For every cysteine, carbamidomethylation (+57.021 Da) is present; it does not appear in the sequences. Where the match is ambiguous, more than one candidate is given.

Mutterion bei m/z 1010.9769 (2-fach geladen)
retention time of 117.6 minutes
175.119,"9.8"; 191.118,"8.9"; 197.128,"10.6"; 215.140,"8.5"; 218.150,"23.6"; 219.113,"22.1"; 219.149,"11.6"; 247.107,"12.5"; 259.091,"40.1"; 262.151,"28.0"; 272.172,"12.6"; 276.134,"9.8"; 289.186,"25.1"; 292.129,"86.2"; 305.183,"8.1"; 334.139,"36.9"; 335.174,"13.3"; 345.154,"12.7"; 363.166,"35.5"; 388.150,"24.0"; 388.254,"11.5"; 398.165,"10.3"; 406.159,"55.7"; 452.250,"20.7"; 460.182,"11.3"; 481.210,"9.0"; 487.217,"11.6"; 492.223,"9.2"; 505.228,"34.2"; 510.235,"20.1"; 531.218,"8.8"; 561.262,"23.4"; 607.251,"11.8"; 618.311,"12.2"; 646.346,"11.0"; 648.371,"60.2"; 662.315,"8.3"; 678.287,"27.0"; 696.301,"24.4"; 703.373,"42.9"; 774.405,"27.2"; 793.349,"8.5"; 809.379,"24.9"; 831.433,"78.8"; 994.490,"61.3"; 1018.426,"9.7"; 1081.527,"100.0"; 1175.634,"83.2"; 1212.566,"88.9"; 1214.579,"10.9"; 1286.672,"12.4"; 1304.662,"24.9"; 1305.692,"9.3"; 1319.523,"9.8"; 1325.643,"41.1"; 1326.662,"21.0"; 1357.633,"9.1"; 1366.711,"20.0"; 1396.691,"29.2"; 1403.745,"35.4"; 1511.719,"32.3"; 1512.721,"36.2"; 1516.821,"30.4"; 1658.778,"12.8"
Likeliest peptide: SGFAFDALMSYGAGSGNVAAK
Match confidence: very high, 99%
PTMs: none | Calculated monoisotopic mass: 2019.9360 Da | Matched intensity: 58% | Cleavages seen: 15 of 20 | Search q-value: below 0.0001 | Source protein: DUF2125 domain-containing protein (SPO3441, Q5LMX1) | Taxon: Ruegeria pomeroyi | Order taken from the database: S1-F3, S15-N17, A20-K21
Annotation: 218.150 [y2], 289.186 [y3], 388.254 [y4], 646.346 [y7], 703.373 [y8], 774.405 [y9], 831.433 [y10], 994.490 [y11], 1081.527 [y12], 1212.566 [y13], 1325.643 [y14], 1396.691 [y15], 1511.719 [y16], 1658.778 [y17], 292.129 [b3], 363.166 [b4], 510.235 [b5], 696.301 [b7], 809.379 [b8], 345.154 [b4-18], 492.223 [b5-18], 607.251 [b6-18], 678.287 [b7-18], 335.174 [a4], 191.118 [int(FA-28)], 219.113 [int(FA)], 276.134 [int(GFA)], 334.139 [int(AFD)], 481.210 [int(FAFD)], 1512.721 [y16 13C]
Another precursor seems to contribute: EEFVIVEPISTEPVFTGK/2 at m/z 1011.03, with 259.091 [b2], 305.183 [y3], 406.159 [b3], 452.250 [y4], 505.228 [b4], 618.311 [b5], 648.371 [y6], 1175.634 [y11], 1403.745 [y13], 1516.821 [y14]

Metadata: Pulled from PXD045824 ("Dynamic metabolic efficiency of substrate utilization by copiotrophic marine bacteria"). Species in the dataset: Alteromonas macleodii and Ruegeria pomeroyi DSS-3. Digestion: trypsin. The instrument was Orbitrap Fusion.